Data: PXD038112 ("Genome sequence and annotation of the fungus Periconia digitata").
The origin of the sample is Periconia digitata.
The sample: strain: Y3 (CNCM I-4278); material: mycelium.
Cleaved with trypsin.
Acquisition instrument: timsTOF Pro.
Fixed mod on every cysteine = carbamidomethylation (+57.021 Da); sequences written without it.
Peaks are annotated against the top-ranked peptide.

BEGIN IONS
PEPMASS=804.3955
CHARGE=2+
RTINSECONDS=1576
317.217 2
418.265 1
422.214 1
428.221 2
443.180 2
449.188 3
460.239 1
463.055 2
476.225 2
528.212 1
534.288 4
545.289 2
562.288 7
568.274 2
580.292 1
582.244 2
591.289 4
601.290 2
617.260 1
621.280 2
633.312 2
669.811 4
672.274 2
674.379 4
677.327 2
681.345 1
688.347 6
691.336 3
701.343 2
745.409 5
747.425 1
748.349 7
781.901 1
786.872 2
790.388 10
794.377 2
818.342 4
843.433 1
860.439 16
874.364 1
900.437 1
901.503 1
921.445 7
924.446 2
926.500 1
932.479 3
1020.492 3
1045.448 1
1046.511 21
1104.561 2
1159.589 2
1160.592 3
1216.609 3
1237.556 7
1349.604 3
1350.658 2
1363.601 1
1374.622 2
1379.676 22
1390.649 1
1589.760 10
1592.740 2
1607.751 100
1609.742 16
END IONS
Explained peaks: {"317.217": "y3 +VAK", "418.265": "y4 +T", "674.379": "y7 +NAA", "745.409": "y8 +A", "860.439": "y9 +D", "1046.511": "y11 +GE", "1159.589": "y12 +L", "580.292": "y12++", "1216.609": "y13 +G", "1379.676": "y14 +Y", "562.288": "b5", "748.349": "b7 +GE", "1390.649": "b14", "422.214": "y9-NH3++", "681.345": "y14-H2O++", "601.290": "b6-H2O", "534.288": "a5", "1160.592": "y12 13C"}
Call: LDYGLGEDANAATVAK
ID confidence: 0.99
Modified residues: none | Precursor mass error: -4.6 ppm | Cleavages seen: 10 of 15 | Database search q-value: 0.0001 | Source protein: Transcription elongation factor SPT5 (PDIGIT_LOCUS9948, A0A9W4ULH2) | Location: 322-337